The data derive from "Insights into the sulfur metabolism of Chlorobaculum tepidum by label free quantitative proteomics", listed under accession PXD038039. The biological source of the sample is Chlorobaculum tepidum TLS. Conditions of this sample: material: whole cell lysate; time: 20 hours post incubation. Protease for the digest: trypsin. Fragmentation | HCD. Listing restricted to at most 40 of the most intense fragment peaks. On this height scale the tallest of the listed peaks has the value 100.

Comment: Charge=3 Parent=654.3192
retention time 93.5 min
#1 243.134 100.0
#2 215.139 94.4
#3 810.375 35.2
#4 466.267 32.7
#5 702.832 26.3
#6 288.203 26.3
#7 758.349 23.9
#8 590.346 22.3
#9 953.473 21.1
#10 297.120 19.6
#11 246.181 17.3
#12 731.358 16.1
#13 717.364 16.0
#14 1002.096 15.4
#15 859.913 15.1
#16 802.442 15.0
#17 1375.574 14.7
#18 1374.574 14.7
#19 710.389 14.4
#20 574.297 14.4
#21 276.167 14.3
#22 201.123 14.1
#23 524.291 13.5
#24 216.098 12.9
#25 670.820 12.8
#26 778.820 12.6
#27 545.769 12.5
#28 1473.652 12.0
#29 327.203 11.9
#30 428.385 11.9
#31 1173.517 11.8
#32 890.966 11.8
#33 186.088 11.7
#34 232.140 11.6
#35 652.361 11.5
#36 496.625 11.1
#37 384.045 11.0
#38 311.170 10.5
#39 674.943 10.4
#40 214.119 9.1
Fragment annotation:
246.18  y2 +VK
466.27  y4 +GY
710.39  y6 +LM
953.47  y8 +DQ
545.77  y9++ +H
702.83  y12++ +GQE
810.38  y14++ +SQ
859.91  y15++ +V
243.13  b2 +IE
758.35  y13-NH3++
215.14  a2
186.09  internal QG
216.10  internal SQ
Putative IDs:
#1 IEVSQGQEHDQLMGYVK	0.99
Chemical formula: C84H133N23O29S
Mass error: -0.1 ppm
Bonds covered: 8 of 16
From protein: Alpha-1,4-glucan:maltose-1-phosphate maltosyltransferase (glgE, Q8KAR6)
Protein's organism: Chlorobaculum tepidum
Observed mass: 1959.936 Da